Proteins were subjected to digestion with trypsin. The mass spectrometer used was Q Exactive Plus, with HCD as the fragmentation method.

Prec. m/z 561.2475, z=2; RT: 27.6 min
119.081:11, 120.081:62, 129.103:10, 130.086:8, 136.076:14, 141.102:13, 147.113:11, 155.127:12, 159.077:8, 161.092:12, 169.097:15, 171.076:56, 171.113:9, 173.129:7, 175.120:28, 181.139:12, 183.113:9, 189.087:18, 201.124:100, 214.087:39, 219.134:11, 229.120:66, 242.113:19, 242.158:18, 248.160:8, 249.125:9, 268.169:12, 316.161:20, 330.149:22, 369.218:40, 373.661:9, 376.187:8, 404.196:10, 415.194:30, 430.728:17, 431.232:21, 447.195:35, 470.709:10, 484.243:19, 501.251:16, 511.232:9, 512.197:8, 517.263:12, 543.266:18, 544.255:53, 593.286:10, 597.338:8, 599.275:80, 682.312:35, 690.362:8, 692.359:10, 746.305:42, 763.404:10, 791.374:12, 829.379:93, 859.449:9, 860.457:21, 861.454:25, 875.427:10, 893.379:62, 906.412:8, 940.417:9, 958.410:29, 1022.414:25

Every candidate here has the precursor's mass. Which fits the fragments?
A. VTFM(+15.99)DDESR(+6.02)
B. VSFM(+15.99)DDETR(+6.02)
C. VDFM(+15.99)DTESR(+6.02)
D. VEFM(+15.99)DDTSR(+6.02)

The answer is D. Per candidate, the matched b and y ions number 4 for A, 2 for B, 3 for C and 12 for D.

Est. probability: 99%
Peak identities: a2 (201.124), y7-CH4SO (829.379), y5 (599.275), b2 (229.120), y7 (893.379), imm(F) (120.081), y6 (746.305), y3 (369.218), y7 2+ (447.195), y6-CH4SO (682.312), y7-CH4SO 2+ (415.194), y8 (1022.414), y4 (484.243), y1 (181.139), y2 (268.169), y6 2+ (373.661), b3 (376.187)